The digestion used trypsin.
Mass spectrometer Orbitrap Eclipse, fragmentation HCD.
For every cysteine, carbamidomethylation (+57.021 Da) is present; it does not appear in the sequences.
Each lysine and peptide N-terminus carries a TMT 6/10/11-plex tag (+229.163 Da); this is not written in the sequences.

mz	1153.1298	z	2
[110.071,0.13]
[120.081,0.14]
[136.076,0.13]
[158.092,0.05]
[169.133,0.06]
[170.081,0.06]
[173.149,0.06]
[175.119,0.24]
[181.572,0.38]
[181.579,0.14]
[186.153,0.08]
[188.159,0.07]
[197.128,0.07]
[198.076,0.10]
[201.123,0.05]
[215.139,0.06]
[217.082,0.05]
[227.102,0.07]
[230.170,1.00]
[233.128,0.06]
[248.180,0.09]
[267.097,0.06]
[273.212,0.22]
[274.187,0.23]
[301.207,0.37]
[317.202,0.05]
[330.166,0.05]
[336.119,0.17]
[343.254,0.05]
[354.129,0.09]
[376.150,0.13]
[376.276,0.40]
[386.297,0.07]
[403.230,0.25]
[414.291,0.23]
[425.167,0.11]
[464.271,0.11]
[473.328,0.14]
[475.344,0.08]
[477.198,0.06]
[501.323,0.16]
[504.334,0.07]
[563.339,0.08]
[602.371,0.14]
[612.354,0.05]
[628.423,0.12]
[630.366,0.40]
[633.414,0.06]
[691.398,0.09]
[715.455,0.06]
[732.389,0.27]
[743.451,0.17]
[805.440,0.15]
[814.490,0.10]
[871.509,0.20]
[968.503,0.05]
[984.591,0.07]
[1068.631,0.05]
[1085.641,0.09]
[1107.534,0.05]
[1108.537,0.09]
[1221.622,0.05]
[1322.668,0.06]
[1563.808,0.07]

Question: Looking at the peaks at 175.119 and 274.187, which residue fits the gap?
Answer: The residue mass of valine (V) is 99.068, which matches the gap of 99.068.

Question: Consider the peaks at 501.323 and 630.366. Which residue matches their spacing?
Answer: With a residue mass of 129.043, glutamate (E) matches the gap of 129.043.

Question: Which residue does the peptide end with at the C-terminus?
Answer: Arginine, i.e. R.

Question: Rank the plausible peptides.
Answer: ALSEIAGITLPYDTLDQ(+0.98)VR
Conf.: 0.99

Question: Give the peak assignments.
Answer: 230.170 [whole tag] | 630.366 [b4] | 301.207 [b1] | 732.389 [y6] | 403.230 [y3] | 175.119 [y1] | 414.291 [b2] | 274.187 [y2] | 273.212 [a1] | 871.509 [b7] | 743.451 [b5] | 501.323 [b3] | 602.371 [a4] | 473.328 [a3] | 136.076 [imm Y] | 376.150 [int PYD] | 814.490 [b6] | 1085.641 [b9] | 197.128 [int IT-H2O] | 984.591 [b8] | 386.297 [a2] | 477.198 [int PYDT] | 715.455 [a5] | 215.139 [int IT] | 201.123 [int LS] | 158.092 [y1-NH3] | 1107.534 [y9] | 330.166 [int LSE] | 217.082 [int SE] | 612.354 [b4-H2O]

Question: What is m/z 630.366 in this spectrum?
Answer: The ion b4 gives the peak at m/z 630.366; it corresponds to the first 4 residues (ALSE), charge 1+.

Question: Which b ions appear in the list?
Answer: b1, b2, b3, b4, b5, b6, b7, b8 and b9.

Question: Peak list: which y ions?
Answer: y1, y2, y3, y6 and y9.